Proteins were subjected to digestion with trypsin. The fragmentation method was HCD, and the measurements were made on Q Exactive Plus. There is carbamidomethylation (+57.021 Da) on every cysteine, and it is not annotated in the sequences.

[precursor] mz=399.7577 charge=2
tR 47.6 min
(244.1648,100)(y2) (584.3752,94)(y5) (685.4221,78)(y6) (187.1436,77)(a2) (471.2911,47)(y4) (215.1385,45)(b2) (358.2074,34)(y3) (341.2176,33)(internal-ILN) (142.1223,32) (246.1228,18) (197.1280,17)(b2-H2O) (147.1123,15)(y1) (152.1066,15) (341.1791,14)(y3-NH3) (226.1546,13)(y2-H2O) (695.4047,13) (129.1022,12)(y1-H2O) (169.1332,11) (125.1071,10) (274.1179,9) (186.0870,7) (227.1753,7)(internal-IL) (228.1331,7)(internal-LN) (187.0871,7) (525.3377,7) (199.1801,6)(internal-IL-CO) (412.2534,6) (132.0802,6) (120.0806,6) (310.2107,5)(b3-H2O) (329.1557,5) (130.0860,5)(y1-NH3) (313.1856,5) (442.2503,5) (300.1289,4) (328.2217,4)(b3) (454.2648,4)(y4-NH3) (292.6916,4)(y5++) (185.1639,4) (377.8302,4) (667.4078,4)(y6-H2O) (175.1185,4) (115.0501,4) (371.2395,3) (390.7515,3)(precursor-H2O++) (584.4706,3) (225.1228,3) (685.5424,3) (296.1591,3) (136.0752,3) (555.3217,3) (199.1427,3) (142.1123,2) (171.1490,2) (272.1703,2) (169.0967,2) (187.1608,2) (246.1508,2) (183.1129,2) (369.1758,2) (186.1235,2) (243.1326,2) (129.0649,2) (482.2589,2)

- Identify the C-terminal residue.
  K = lysine.

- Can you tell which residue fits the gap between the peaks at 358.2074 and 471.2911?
  The gap equals 113.0837 and corresponds to leucine or isoleucine (L/I), which has a residue mass of 113.0841.

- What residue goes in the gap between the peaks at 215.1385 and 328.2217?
  Difference 113.0832, in line with leucine or isoleucine (L/I) (residue mass 113.0841).

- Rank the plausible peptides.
  LTILNPK [95%]